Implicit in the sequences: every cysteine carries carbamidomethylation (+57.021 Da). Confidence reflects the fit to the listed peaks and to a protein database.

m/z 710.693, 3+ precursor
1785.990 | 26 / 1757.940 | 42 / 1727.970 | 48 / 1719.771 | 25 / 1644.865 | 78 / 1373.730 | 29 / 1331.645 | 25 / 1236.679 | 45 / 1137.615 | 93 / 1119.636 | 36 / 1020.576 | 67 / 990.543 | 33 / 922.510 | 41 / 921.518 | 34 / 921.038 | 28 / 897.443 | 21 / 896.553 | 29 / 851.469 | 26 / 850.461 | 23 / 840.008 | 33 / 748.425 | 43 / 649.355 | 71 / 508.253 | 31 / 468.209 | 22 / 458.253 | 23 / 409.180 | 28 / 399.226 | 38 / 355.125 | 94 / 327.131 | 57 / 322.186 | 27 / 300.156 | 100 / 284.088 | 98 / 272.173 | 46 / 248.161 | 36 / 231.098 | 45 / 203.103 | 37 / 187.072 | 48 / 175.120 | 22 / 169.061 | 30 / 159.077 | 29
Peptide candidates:
1. EGDALAEAHVFELVSNTVTK [very strong]
Calculated mass: 2129.0641 Da | Matched intensity: 54% | Bonds covered: 10 of 19 | Precursor neutral mass: 2129.057 Da
Assignments: 159.077 a2; 169.061 b2-H2O; 187.072 b2; 248.161 y2; 284.088 b3-H2O; 300.156 internal-DAL; 355.125 b4-H2O; 409.180 internal-AEAH; 468.209 b5-H2O; 649.355 y6; 748.425 y7; 990.543 y9; 1137.615 y10; 1236.679 y11; 1373.730 y12; 1644.865 y15; 1757.940 y16

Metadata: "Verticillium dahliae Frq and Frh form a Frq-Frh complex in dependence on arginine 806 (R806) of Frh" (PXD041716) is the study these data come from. In terms of species, the sample is from Verticillium dahliae JR2. Protein digestion was performed with trypsin. Instrument used: Q Exactive HF. Multiply charged fragments may be listed at their singly charged m/z, since the data were charge-deconvoluted.